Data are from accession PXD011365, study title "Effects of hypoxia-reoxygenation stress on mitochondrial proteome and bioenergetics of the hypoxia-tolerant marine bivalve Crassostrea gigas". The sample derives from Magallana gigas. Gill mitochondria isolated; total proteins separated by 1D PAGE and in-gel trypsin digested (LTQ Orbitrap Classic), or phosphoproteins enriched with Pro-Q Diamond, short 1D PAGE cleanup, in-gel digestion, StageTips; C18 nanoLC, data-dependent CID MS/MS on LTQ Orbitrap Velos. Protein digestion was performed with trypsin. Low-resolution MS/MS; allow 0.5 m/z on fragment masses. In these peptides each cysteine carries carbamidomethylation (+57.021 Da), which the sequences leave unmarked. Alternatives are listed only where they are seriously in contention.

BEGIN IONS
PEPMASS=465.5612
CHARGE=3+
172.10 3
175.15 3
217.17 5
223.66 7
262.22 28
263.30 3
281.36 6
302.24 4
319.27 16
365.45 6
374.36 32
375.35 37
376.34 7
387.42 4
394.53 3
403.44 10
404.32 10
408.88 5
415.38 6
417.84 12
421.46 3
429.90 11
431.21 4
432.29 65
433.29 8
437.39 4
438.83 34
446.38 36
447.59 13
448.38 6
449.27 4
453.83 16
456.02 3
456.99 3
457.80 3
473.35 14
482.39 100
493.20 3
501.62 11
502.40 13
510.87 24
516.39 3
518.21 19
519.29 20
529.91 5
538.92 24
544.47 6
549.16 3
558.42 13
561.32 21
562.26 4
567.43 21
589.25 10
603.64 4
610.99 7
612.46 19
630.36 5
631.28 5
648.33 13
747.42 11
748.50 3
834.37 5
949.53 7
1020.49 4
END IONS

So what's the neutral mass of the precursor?
1393.662 Da, obtained as 3 × (m/z − 1.00728).

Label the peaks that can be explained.
y1 175.15, y2 262.22, y3 375.35, y4 446.38, y4^2 223.66, y5 561.32, y5^2 281.36, y6 747.42, y6^2 374.36, y7^2 438.83, y8^2 482.39, y9^2 538.92, y10^2 612.46, b2 172.10, b3 319.27, b4 432.29, b5 519.29, b6 648.33, b7 834.37, b7^2 417.84, b8 949.53, b9 1020.49, b9^2 510.87, b10^2 567.43, b11^2 610.99, y7-H2O^2 429.90, y8-H2O^2 473.35, b3-NH3 302.24, b6-H2O 630.36, b10-H2O^2 558.42, a4 404.32, y3 M+1 376.34, b4 M+1 433.29, y5 M+1 562.26, y6 M+1 748.50

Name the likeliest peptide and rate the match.
1. GNFLSEWDALSR	99%

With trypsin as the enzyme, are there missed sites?
Missed sites: 0.

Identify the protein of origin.
Enoyl-CoA hydratase, mitochondrial (A0A8W8ICD2), residues 120 to 131.

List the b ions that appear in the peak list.
b2, b3, b4, b5, b6, b7, b8, b9, b10 and b11.